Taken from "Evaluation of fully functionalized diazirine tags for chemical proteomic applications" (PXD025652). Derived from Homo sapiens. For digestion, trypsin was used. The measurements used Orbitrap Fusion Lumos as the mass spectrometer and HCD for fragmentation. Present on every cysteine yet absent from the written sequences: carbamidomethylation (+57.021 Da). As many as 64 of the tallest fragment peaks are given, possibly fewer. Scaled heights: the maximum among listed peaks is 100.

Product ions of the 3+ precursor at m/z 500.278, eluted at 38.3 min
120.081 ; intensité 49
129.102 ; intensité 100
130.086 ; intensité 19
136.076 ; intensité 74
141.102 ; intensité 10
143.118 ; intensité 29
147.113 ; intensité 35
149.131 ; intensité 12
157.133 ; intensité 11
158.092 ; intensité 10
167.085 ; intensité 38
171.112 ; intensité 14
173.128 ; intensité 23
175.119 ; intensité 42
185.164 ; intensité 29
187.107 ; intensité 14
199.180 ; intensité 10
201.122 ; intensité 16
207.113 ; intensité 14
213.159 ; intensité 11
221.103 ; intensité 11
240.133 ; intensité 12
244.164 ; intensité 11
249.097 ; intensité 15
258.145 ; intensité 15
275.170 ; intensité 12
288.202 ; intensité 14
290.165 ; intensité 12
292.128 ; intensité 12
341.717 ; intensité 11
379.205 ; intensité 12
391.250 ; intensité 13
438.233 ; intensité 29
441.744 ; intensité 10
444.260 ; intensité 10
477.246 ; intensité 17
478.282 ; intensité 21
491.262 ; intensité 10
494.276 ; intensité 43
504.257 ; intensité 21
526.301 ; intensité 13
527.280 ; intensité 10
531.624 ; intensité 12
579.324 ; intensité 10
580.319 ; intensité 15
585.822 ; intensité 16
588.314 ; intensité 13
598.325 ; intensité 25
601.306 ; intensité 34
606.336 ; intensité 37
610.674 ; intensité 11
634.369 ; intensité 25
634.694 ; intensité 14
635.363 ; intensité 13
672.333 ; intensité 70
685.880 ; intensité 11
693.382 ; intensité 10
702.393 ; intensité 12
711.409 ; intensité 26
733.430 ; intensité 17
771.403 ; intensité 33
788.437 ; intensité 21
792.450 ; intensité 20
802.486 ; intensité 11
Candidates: {"QSISKALVAYYQK": 0.99}
Molecular formula: C69H111N17O20 | Monoisotopic mass: 1497.8191 Da | Explained intensity: 39% | Bonds covered: 7 of 12 | Protein: Small ribosomal subunit protein uS9 (RPS16, P62249) | Protein positions: 86-98
Interpreted peaks:
| m/z | ion |
|---|---|
| 147.113 | y(1) |
| 275.170 | y(2) |
| 438.233 | y(3) |
| 672.333 | y(5) |
| 771.403 | y(6) |
| 585.822 | y(10)^2 |
| 685.880 | y(12)^2 |
| 129.102 | y(1)-18 |
| 130.086 | y(1)-17 |
| 258.145 | y(2)-17 |
| 526.301 | b(5)-18 |
| 527.280 | b(5)-17 |
| 598.325 | b(6)-17 |
| 711.409 | b(7)-17 |
| 494.276 | parent-18^3 |
| 136.076 | immonium Y |